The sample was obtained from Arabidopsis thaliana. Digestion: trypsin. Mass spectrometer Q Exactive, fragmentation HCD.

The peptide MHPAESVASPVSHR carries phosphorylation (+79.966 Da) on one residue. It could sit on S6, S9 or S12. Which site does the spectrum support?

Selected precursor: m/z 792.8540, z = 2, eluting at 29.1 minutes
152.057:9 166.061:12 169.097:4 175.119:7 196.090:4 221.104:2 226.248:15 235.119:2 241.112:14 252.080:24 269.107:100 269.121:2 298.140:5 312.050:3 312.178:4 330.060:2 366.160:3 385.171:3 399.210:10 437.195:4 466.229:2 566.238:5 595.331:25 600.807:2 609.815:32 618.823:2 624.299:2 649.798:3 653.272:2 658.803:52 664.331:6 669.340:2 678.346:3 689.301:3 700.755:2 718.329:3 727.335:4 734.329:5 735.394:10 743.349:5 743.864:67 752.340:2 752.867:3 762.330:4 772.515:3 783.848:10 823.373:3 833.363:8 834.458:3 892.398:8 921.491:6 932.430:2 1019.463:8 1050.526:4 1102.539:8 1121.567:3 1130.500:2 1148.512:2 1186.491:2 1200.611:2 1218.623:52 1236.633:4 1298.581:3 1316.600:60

On the basis of y6 at 762.330, b8 at 823.373 and y7 at 833.363, the site that fits is S9, not S6. Putting the modification on S9 matches y3 at 399.210, y5 at 595.331 and b11 at 1186.491; putting it on S12 does not. The site is S9, that is, MHPAESVAS(+79.97)PVSHR.

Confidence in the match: 99%
Peak identities: 269.107 (b2) | 743.864 (precursor-H3PO4 2+) | 1316.600 (y12) | 658.803 (y12 2+) | 1218.623 (y12-H3PO4) | 609.815 (y12-H3PO4 2+) | 595.331 (y5) | 241.112 (a2) | 399.210 (y3) | 783.848 (precursor-H2O 2+) | 735.394 (y7-H3PO4) | 892.398 (b9-H3PO4) | 1019.463 (y9) | 833.363 (y7) | 175.119 (y1) | 921.491 (y9-H3PO4) | 734.329 (b7-H2O) | 298.140 (int. PAE) | 566.238 (b5) | 762.330 (y6) | 312.178 (y2) | 437.195 (b4) | 727.335 (y13 2+) | 1050.526 (y10-H3PO4) | 169.097 (int. PA) | 366.160 (b3) | 1298.581 (y12-H2O) | 823.373 (b8) | 1121.567 (y11-H3PO4) | 718.329 (y13-H2O 2+) | 834.458 (y8-H3PO4) | 678.346 (y13-H3PO4 2+) | 385.171 (int. PAES) | 649.798 (y12-H2O 2+) | 1148.512 (y10) | 235.119 (int. HP) | 752.340 (b7) | 1130.500 (y10-H2O) | 653.272 (b6) | 1186.491 (b11) | 932.430 (y8)